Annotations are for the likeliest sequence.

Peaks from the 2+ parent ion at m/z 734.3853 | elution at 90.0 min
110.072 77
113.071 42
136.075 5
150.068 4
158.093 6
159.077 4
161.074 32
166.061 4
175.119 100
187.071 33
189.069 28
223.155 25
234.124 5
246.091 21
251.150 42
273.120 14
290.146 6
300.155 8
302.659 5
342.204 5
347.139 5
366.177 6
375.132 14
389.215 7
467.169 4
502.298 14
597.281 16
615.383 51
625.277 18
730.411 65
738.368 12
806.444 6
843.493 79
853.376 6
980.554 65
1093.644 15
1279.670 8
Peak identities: y1 (175.119), y2 (290.146), y3 (389.215), y4 (502.298), y5 (615.383), y6 (730.411), y7 (843.493), y8 (980.554), y9 (1093.644), b2 (189.069), b3 (246.091), b4 (375.132), b6 (625.277), b7 (738.368), y1-NH3 (158.093), y2-NH3 (273.120), a2 (161.074), a4 (347.139), a6 (597.281), int. GE-CO (159.077), int. GE (187.071), int. LH-CO (223.155), int. LH (251.150), int. GEL (300.155), int. LDI (342.204), int. HLD (366.177), imm(H) (110.072)
Matches:
1. GMGELHLDILVDR	very high
Modifications: none; Elemental formula: C63H106N18O20S; Monoisotopic mass: 1466.7551 Da; Mass error: +0.6 ppm; Explained intensity: 90%; Residues the ladder does not order: G1-M2

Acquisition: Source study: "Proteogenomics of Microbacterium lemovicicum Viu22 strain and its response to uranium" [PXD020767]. Organism of origin: Microbacterium sp. LEw-1055. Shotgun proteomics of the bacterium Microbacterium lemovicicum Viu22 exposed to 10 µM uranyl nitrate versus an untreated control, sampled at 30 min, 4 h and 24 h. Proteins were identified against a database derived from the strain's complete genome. The protein sample was treated with trypsin for digestion. Note that the instrument was Q Exactive HF.